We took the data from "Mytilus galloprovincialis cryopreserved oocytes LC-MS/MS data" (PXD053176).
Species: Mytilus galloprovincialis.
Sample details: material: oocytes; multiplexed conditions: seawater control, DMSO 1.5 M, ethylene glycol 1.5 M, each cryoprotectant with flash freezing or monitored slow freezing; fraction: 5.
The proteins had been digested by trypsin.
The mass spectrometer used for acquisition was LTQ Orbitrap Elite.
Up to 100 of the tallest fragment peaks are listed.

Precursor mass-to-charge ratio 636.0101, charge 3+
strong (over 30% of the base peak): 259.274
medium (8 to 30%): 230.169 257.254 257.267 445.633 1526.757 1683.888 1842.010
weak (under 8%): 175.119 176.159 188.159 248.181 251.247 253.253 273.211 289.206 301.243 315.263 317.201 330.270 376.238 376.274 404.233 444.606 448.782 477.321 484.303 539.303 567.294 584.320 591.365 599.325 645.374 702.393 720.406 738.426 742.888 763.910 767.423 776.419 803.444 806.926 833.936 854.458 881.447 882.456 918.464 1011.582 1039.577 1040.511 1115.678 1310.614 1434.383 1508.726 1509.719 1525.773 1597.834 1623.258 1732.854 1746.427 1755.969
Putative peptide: [+229.1629]-SSYK[+229.1629]DM[+15.9949]ENTK[+229.1629]
ID confidence: probable, 90%
Other candidates: none in contention
Mods: a TMT 6/10/11-plex tag on the N-terminus, a TMT 6/10/11-plex tag on K4, oxidation on M6 and a TMT 6/10/11-plex tag on K10; Chemical formula: C73[13C]12H139N16[15N]3O27S; Precursor mass error: -2.0 ppm; Matched intensity: 21%; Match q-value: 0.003; Measured neutral mass: 1905.008 Da; Stretches of unproven order: K4-D5
Peak labels: 376.27 = y1+, 477.32 = y2+, 591.37 = y3+, 720.41 = y4+, 317.20 = b1+, 404.23 = b2+, 567.29 = b3+, 1039.58 = b5+, 702.39 = y4-H2O+, 803.44 = y5-CH4SO+, 918.46 = y6-CH4SO+, 742.89 = y8-H2O++, 289.21 = a1+, 376.24 = a2+, 539.30 = a3+, 1011.58 = a5+, 230.17 = cleaved tag